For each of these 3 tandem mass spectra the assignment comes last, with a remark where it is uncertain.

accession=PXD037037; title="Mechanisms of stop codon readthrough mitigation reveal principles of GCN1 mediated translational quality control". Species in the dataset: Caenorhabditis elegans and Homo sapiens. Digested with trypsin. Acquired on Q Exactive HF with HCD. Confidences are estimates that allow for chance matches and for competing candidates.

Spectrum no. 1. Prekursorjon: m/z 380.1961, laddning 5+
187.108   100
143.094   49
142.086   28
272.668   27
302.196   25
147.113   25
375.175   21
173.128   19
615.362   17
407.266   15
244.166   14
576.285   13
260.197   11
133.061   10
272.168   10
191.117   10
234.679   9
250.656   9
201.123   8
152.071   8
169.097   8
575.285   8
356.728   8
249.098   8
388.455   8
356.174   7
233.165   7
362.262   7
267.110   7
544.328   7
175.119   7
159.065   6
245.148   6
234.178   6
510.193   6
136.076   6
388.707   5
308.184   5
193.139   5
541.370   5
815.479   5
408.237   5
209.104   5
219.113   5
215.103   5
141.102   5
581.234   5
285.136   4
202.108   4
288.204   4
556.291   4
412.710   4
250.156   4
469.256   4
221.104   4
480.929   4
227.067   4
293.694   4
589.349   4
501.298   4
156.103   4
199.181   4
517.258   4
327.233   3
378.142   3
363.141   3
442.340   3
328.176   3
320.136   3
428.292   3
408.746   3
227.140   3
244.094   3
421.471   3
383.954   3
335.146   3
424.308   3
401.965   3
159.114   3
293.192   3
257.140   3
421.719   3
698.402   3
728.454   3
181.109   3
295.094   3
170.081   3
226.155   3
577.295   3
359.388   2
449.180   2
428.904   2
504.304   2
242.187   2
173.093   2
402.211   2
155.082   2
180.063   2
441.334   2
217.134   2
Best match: DVDQHEATK(+58.01)SIAHFLK (0.70)
Observed mass: 1895.944 Da
Peak annotations: 147.113 y1+; 187.108 a2+; 215.103 b2+; 242.187 y2-H2O+; 260.197 y2+; 272.668 y4++; 308.184 y5++; 356.174 int. AHF; 407.266 y3+; 469.256 int. IAHF; 501.298 y8++; 510.193 int. DQHE; 544.328 y4+; 615.362 y5+; 728.454 y6+; 815.479 y7+

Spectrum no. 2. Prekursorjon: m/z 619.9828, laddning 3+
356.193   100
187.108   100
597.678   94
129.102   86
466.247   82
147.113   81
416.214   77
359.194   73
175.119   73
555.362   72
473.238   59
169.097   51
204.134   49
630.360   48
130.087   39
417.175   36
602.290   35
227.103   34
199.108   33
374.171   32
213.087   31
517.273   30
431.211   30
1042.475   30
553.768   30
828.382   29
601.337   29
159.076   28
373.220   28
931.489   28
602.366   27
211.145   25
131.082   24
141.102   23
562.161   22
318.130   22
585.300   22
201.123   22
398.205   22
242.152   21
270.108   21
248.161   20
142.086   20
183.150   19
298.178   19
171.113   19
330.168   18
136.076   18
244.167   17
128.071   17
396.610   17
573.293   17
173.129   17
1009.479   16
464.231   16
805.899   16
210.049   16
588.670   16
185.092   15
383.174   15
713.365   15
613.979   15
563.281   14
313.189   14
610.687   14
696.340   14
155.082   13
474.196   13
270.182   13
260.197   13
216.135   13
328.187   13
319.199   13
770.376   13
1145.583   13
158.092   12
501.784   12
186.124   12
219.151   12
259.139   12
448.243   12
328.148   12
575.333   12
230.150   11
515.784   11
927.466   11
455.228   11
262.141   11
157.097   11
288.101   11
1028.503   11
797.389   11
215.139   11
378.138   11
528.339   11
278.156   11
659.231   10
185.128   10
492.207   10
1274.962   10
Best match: TRATSIK(+58.01)DVDQHEATK (0.75)
Observed mass: 1856.927 Da
Peak annotations: 129.102 y1-H2O+; 130.087 y1-NH3+; 147.113 y1+; 230.150 y2-H2O+; 248.161 y2+; 259.139 b5++; 319.199 y3+; 431.211 y4-NH3+; 448.243 y4+; 455.228 y8-H2O++; 464.231 y8++; 466.247 b8++; 515.784 b9++; 517.273 b5+; 573.293 b10++; 585.300 y5+; 602.366 a6+; 613.979 precursor-H2O+++; 630.360 b6+; 696.340 y6-NH3+; 713.365 y6+; 770.376 b13++; 797.389 b14-NH3++; 805.899 b14++; 828.382 y7+; 927.466 y8+; 931.489 b8+; 1042.475 y9+; 1145.583 b10+

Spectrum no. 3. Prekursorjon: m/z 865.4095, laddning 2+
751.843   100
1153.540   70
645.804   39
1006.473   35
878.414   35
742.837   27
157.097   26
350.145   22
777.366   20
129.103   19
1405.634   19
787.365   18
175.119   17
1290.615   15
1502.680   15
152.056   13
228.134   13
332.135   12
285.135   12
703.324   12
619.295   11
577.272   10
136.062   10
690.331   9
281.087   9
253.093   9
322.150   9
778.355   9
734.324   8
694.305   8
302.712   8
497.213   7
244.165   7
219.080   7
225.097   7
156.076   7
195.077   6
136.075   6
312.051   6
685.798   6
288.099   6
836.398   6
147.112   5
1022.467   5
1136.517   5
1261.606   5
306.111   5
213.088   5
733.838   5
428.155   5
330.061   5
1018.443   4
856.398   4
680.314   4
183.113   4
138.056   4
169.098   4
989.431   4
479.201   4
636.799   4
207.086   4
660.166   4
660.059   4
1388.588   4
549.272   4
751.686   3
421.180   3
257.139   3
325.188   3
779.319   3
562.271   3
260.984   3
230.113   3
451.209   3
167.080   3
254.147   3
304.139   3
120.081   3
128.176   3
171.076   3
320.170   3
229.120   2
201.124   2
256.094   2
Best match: GVAPN(+0.98)HFQTSAGNC(+57.02)LR (0.99)
PTMs: deamidation on N5 and carbamidomethylation on C14
Observed mass: 1728.804 Da
Order not fixed by the main ion series: G1-V2, N13-L15
Peak annotations: 120.081 immonium F; 129.103 a2+; 157.097 b2+; 169.098 int. AP; 175.119 y1+; 213.088 int. PN(+0.98); 225.097 int. N(+0.98)H-CO; 228.134 b3+; 230.113 int. QT; 253.093 int. N(+0.98)H; 257.139 int. HF-CO; 285.135 int. HF; 325.188 b4+; 350.145 int. PN(+0.98)H; 421.180 int. APN(+0.98)H; 497.213 int. PN(+0.98)HF; 562.271 y4+; 577.272 b6+; 619.295 y5+; 636.799 y11-H2O++; 645.804 y11++; 690.331 y6+; 694.305 y12-H2O++; 703.324 y12++; 742.837 y13-H2O++; 751.843 y13++; 777.366 y7+; 778.355 b15++; 787.365 y14++; 856.398 precursor-H2O++; 878.414 y8+; 1006.473 y9+; 1022.467 b10-H2O+; 1136.517 y10-NH3+; 1153.540 y10+; 1388.588 y12-NH3+; 1405.634 y12+; 1502.680 y13+